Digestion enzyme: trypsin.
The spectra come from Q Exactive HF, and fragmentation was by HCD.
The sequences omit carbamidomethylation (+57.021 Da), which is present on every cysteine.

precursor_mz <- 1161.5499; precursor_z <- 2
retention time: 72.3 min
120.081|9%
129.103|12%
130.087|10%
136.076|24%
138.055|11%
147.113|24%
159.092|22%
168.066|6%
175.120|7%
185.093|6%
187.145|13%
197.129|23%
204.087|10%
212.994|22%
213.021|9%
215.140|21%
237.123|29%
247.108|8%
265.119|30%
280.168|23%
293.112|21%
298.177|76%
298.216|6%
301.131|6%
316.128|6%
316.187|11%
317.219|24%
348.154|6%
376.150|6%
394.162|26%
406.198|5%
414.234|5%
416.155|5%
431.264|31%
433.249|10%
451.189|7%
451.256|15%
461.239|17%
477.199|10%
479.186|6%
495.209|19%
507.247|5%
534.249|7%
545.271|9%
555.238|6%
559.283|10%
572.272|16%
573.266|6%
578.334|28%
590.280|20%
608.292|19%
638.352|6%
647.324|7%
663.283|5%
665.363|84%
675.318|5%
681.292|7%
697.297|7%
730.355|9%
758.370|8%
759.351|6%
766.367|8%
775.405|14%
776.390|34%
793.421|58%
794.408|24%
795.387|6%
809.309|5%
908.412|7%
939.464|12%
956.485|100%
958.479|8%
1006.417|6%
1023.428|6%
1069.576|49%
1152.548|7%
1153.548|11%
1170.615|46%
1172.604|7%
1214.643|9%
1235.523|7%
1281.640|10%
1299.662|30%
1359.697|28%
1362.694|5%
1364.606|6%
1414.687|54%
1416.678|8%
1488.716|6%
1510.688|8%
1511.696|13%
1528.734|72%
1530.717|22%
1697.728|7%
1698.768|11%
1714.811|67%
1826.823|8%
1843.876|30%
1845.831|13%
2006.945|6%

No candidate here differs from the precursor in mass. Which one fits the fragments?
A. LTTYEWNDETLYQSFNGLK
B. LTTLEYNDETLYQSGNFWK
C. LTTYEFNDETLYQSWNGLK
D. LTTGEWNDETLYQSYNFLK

A, i.e. LTTYEWNDETLYQSFNGLK.

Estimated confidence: almost certain, 99%
Peak identities:
- 120.081: imm(F)
- 129.103: y1-H2O
- 130.087: y1-NH3
- 136.076: imm(Y)
- 147.113: y1
- 159.092: imm(W)
- 187.145: a2
- 197.129: b2-H2O
- 215.140: b2
- 237.123: internal-TY-CO
- 247.108: internal-TY-H2O
- 265.119: internal-TY
- 293.112: internal-YE
- 298.177: b3-H2O
- 301.131: internal-WN
- 316.128: internal-EW
- 316.187: b3
- 317.219: y3
- 376.150: internal-TYE-H2O
- 394.162: internal-TYE
- 414.234: y4-NH3
- 416.155: internal-WND
- 431.264: y4
- 461.239: b4-H2O
- 495.209: internal-TTYE
- 507.247: internal-ETLY
- 578.334: y5
- 590.280: b5-H2O
- 608.292: b5
- 665.363: y6
- 775.405: y7-H2O
- 776.390: y7-NH3
- 793.421: y7
- 908.412: b7
- 939.464: y8-NH3
- 956.485: y8
- 1006.417: b8-NH3
- 1023.428: b8
- 1069.576: y9
- 1152.548: prec-H2O++
- 1170.615: y10
- 1235.523: b10-H2O
- 1281.640: y11-H2O
- 1299.662: y11
- 1414.687: y12
- 1528.734: y13
- 1714.811: y14
- 1826.823: y15-NH3
- 1843.876: y15
- 2006.945: y16